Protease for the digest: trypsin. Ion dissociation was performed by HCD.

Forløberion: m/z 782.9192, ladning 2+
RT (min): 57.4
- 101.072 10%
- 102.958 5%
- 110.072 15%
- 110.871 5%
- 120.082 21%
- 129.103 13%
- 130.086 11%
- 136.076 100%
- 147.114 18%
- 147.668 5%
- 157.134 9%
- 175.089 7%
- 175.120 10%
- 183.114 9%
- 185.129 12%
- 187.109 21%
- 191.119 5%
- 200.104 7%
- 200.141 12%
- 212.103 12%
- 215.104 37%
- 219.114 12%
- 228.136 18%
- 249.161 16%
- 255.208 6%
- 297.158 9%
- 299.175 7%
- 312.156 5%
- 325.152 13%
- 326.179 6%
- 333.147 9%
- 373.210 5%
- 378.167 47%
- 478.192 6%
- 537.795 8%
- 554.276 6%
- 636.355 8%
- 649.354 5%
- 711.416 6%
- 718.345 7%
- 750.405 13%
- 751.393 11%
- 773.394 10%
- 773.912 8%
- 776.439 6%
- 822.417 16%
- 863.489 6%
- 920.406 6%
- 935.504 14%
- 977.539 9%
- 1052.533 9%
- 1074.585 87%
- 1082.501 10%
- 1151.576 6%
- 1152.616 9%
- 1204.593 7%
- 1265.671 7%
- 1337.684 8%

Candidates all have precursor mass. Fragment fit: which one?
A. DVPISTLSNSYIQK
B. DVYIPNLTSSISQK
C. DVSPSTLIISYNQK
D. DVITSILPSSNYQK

B, peptide DVYIPNLTSSISQK. Count of matched b and y ions: 3 for A, 9 for B, 2 for C and 2 for D.

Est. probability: 99%
Peak annotations: 101.072 imm Q | 129.103 y1-18 | 130.086 y1-17 | 136.076 imm Y | 147.114 y1 | 187.109 a2 | 200.141 int NL-28 | 212.103 int PN | 215.104 b2 | 228.136 int NL | 378.167 b3 | 537.795 y10^2 | 649.354 y6 | 750.405 y7 | 773.912 p-18^2 | 863.489 y8 | 977.539 y9 | 1074.585 y10